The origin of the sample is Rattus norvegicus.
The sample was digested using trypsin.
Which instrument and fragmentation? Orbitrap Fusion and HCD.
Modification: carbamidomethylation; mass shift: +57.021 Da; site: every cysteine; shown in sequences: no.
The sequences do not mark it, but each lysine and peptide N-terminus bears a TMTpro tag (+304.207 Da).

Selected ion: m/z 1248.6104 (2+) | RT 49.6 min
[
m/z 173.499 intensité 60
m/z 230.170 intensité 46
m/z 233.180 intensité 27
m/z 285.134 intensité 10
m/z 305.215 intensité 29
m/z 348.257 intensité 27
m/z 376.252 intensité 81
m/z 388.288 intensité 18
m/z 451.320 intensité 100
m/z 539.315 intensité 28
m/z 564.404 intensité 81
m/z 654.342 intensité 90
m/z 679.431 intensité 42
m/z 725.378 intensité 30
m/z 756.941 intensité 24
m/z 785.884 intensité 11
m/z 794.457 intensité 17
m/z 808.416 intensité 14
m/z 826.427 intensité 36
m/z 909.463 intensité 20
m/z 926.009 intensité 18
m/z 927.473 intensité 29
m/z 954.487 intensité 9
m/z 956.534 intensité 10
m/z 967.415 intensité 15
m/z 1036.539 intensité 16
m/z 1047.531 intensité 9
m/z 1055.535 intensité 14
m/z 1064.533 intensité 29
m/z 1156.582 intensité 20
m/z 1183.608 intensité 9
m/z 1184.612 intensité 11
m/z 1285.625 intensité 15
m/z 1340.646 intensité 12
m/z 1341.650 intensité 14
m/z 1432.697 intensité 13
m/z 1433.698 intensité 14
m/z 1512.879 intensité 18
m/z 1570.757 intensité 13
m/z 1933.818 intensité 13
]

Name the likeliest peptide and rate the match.
  AYDATTHFETTCDDIK (confident)

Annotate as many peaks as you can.
  451.320 y1
  564.404 y2
  679.431 y3
  794.457 y4
  954.487 y5
  1055.535 y6
  1156.582 y7
  1285.625 y8
  1432.697 y9
  376.252 b1
  539.315 b2
  654.342 b3
  725.378 b4
  826.427 b5
  927.473 b6
  1064.533 b7
  1340.646 b9
  808.416 b5-18
  909.463 b6-18
  348.257 a1
  1036.539 a7
  285.134 internal HF
  305.215 tag ion
  1341.650 b9+i
  1433.698 y9+i

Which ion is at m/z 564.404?
m/z 564.404 is identified as y2, representing the last 2 residues (IK), charge 1+.

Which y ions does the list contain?
y1, y2, y3, y4, y5, y6, y7, y8 and y9.

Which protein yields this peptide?
Rab GDP dissociation inhibitor beta (Gdi2, P50399), residues 403 to 418.